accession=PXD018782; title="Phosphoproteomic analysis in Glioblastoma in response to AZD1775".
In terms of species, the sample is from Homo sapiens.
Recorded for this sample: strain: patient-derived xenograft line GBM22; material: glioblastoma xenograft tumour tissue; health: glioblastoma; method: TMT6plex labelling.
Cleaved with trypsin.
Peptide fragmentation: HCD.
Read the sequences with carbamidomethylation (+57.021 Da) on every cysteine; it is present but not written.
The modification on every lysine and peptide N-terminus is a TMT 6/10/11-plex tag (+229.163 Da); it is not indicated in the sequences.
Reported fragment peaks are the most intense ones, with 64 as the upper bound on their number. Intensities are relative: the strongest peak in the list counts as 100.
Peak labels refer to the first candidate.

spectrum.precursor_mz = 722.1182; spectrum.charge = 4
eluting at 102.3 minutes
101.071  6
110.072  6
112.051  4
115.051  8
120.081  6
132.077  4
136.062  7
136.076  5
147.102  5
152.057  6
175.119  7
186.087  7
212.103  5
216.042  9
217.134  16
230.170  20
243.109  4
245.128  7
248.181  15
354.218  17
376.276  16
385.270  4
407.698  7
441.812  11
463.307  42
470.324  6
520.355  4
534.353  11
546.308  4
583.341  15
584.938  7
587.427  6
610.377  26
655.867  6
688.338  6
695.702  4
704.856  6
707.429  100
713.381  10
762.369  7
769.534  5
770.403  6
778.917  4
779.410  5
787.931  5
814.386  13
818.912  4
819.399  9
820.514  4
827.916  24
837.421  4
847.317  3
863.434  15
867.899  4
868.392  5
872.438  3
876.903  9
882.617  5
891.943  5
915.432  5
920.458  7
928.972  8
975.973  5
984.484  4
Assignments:
101.071,imm(Q)
115.051,GG internal
120.081,imm(F)
136.076,imm(Y)
186.087,GQ internal
216.042,imm(Y(ph))
217.134,PF-CO internal
230.170,cleaved tag
243.109,GGQ internal
245.128,PF internal
354.218,y4²⁺
376.276,y1
385.270,b3-H3PO4²⁺
441.812,b4-H3PO4²⁺
463.307,y2
470.324,b5-H3PO4²⁺
534.353,b6-H3PO4²⁺
583.341,b6²⁺
587.427,b1
610.377,y3
655.867,b7-H3PO4²⁺
704.856,b7²⁺
707.429,y4
713.381,b8-H3PO4²⁺
762.369,b8²⁺
769.534,b3-H3PO4
770.403,b9-H3PO4²⁺
820.514,y5
827.916,b10-H3PO4²⁺
863.434,b11-H3PO4²⁺
867.899,b10-H2O²⁺
868.392,b10-NH3²⁺
876.903,b10²⁺
882.617,b4-H3PO4
891.943,b12-H3PO4²⁺
920.458,b13-H3PO4²⁺
984.484,b14-H3PO4²⁺
Match: KLS[Phospho]LGQY[Phospho]DNDAGGQLPFSK (prob. 99%)
PTMs: phosphorylation on S3 and phosphorylation on Y7
Formula: C114[13C]12H202N27[15N]3O42P2
Bond coverage: 10 of 18
Species: Homo sapiens
Precursor neutral mass: 2884.444 Da